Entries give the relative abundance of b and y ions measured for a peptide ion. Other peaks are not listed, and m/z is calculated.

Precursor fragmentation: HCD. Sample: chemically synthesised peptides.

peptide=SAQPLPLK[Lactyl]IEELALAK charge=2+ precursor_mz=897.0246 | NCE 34
Masse 147.113 Int. 11 [y1]
Masse 159.076 Int. 35 [b2]
Masse 218.150 Int. 16 [y2]
Masse 287.135 Int. 31 [b3]
Masse 331.234 Int. 11 [y3]
Masse 384.188 Int. 22 [b4]
Masse 402.271 Int. 11 [y4]
Masse 497.272 Int. 8 [b5]
Masse 515.355 Int. 11 [y5]
Masse 543.824 Int. 2 [y9 2+]
Masse 600.366 Int. 2 [y10 2+]
Masse 644.398 Int. 8 [y6]
Masse 648.892 Int. 67 [y11 2+]
Masse 705.434 Int. 5 [y12 2+]
Masse 753.961 Int. 3 [y13 2+]
Masse 773.440 Int. 23 [y7]
Masse 886.524 Int. 33 [y8]
Masse 1086.641 Int. 31 [y9]
Masse 1199.725 Int. 9 [y10]
Masse 1296.777 Int. 100 [y11]
Masse 1409.861 Int. 6 [y12]
Masse 1506.914 Int. 45 [y13]

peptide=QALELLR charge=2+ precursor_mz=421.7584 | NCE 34
Masse 175.119 Int. 100 [y1]
Masse 200.103 Int. 5 [b2]
Masse 288.203 Int. 33 [y2]
Masse 401.287 Int. 53 [y3]
Masse 530.330 Int. 65 [y4]
Masse 643.414 Int. 65 [y5]
Masse 714.451 Int. 18 [y6]

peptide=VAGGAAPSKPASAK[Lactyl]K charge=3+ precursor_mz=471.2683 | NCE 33
Masse 171.113 Int. 31 [b2]
Masse 493.287 Int. 79 [y9 2+]
Masse 621.346 Int. 52 [y13 2+]
Masse 673.388 Int. 100 [y6]
Masse 985.568 Int. 87 [y9]

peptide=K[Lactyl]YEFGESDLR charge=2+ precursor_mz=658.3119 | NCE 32
Masse 175.119 Int. 22 [y1]
Masse 288.203 Int. 73 [y2]
Masse 364.187 Int. 47 [b2]
Masse 403.230 Int. 4 [y3]
Masse 412.201 Int. 2 [y7 2+]
Masse 490.262 Int. 15 [y4]
Masse 493.229 Int. 50 [b3]
Masse 558.254 Int. 1 [y9 2+]
Masse 619.305 Int. 5 [y5]
Masse 640.298 Int. 7 [b4]
Masse 676.326 Int. 50 [y6]
Masse 697.319 Int. 1 [b5]
Masse 823.394 Int. 63 [y7]
Masse 826.362 Int. 1 [b6]
Masse 952.437 Int. 100 [y8]
Masse 1028.421 Int. 1 [b8]
Masse 1115.500 Int. 33 [y9]
Masse 1141.505 Int. 1 [b9]

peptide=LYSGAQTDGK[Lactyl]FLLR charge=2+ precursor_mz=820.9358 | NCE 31
Masse 175.119 Int. 100 [y1]
Masse 277.155 Int. 54 [b2]
Masse 288.203 Int. 23 [y2]
Masse 364.187 Int. 8 [b3]
Masse 401.287 Int. 13 [y3]
Masse 421.208 Int. 2 [b4]
Masse 492.245 Int. 5 [b5]
Masse 548.355 Int. 38 [y4]
Masse 682.862 Int. 3 [y12 2+]
Masse 764.394 Int. 1 [y13 2+]
Masse 805.493 Int. 45 [y6]
Masse 920.520 Int. 41 [y7]
Masse 1021.568 Int. 75 [y8]
Masse 1149.626 Int. 50 [y9]
Masse 1220.663 Int. 16 [y10]
Masse 1240.584 Int. 10 [b11]
Masse 1277.685 Int. 23 [y11]
Masse 1364.717 Int. 38 [y12]

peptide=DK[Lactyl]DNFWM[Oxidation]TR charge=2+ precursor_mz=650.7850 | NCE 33
Masse 175.119 Int. 39 [y1]
Masse 276.167 Int. 41 [y2]
Masse 316.150 Int. 65 [b2]
Masse 378.679 Int. 2 [y5 2+]
Masse 423.202 Int. 49 [y3]
Masse 431.177 Int. 36 [b3]
Masse 545.220 Int. 8 [b4]
Masse 609.281 Int. 85 [y4]
Masse 692.289 Int. 16 [b5]
Masse 756.350 Int. 42 [y5]
Masse 870.393 Int. 53 [y6]
Masse 985.420 Int. 100 [y7]